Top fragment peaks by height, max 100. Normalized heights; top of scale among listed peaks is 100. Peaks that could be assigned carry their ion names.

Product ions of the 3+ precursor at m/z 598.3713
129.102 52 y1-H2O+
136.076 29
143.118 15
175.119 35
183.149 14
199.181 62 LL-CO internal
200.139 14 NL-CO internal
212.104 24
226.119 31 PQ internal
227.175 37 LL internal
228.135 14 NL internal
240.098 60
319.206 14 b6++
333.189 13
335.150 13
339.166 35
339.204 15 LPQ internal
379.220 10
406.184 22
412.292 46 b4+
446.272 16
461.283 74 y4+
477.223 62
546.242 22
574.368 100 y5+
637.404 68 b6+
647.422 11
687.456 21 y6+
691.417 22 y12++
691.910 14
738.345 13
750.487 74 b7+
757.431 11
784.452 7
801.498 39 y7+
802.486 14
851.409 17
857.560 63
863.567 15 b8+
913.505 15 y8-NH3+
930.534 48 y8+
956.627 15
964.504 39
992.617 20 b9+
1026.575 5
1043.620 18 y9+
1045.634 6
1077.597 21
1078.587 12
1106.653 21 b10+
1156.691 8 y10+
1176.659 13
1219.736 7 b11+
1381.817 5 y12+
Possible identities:
  KGLLPQILENLLSARK | 0.99
PTMs: none; Formula: C81H145N23O22; Error: -0.8 ppm; Matched intensity: 57%; Bond coverage: 8 of 15; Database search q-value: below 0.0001; Source protein: DNA polymerase delta catalytic subunit (Pold1, P52431); Position in protein: 651-666; Taxon: Mus musculus; Neutral mass: 1792.092 Da; Residues the ladder does not order: K1-L4, P5-Q6, S13-K16

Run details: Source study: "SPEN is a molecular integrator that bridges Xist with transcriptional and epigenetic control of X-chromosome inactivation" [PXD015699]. The sample comes from Mus musculus. Recorded for this sample: material: nuclear extract; extract: GFP-trap immunoprecipitate. The digest was prepared with trypsin. Instrument: Q Exactive HF-X (fragmentation by HCD).